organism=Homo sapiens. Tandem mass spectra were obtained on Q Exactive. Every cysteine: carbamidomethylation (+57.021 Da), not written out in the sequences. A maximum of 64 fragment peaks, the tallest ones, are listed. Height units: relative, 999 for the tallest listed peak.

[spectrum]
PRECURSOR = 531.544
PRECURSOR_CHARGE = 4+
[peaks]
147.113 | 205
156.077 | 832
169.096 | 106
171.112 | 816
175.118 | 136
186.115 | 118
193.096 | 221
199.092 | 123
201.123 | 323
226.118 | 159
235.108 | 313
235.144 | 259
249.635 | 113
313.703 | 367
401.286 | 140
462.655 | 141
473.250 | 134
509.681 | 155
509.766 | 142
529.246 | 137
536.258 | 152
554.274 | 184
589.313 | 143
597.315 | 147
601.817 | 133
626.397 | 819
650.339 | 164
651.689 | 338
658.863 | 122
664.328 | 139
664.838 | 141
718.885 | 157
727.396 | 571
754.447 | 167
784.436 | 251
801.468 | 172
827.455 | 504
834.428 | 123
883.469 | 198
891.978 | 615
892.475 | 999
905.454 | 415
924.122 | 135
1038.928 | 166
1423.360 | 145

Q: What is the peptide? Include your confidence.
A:
* AVAVESIHRFCVQPQLLR	99%

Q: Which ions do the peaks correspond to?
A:
mz,ion
892.475,y14++ isotope
626.397,y5
171.112,b2
891.978,y14++
727.396,y11++
827.455,y13++
313.703,y5++
651.689,y16+++
201.123,int SI
883.469,y14-NH3++
754.447,y6
650.339,b17+++
226.118,int QP
718.885,y11-NH3++
401.286,y3
175.118,y1
658.863,y10++

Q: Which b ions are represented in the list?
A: b2 and b17.

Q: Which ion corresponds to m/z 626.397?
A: Ion y5 is the peak at m/z 626.397: the last 5 residues (PQLLR), charge 1+.

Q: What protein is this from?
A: Protein MON2 homolog (MON2, Q7Z3U7), residues 353 to 370.

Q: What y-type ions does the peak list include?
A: y1, y3, y5, y6, y10, y11, y13, y14 and y16.